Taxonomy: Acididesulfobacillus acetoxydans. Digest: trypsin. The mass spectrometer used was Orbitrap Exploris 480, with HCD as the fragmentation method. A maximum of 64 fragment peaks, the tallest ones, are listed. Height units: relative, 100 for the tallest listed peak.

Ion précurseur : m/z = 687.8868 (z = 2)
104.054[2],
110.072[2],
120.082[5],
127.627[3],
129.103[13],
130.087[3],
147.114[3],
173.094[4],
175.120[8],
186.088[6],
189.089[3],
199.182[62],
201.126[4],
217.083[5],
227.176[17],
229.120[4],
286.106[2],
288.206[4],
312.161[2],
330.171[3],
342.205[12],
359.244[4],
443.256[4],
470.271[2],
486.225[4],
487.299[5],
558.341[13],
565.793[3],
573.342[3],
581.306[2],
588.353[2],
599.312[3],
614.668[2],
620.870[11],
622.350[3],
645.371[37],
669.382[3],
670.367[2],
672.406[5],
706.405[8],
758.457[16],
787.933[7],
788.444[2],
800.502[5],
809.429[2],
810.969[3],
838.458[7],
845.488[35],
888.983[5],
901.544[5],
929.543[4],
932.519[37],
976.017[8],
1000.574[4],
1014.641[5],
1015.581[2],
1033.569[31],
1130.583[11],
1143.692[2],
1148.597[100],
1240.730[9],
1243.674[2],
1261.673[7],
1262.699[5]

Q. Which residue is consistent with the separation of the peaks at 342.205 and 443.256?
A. The gap comes to 101.051. The residue that fits is threonine (T), residue mass 101.048.

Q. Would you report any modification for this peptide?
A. No.

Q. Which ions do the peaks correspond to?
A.
- y1, 175.120
- TS internal, 189.089
- a2, 199.182
- SL internal, 201.126
- DT internal, 217.083
- b2, 227.176
- ID internal, 229.120
- y2, 288.206
- b3, 342.205
- y3, 359.244
- b4, 443.256
- y4-NH3, 470.271
- y4, 487.299
- y5, 558.341
- y11-H2O(2+), 565.793
- b6-H2O, 599.312
- y6, 645.371
- y7, 758.457
- y8, 845.488
- y9, 932.519
- y10, 1033.569
- y11-H2O, 1130.583
- y11, 1148.597
- y12-H2O, 1243.674
- y12, 1261.673

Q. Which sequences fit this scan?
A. IIDTSSLSAQALR, 99%
Probably co-isolated: ANTTTYGNPELTKVEIGVR, 3+, precursor 688.37. Ions: b2 186.088, y5 573.342, y6 672.406, y7 800.502, y9 1014.641, y11 1240.730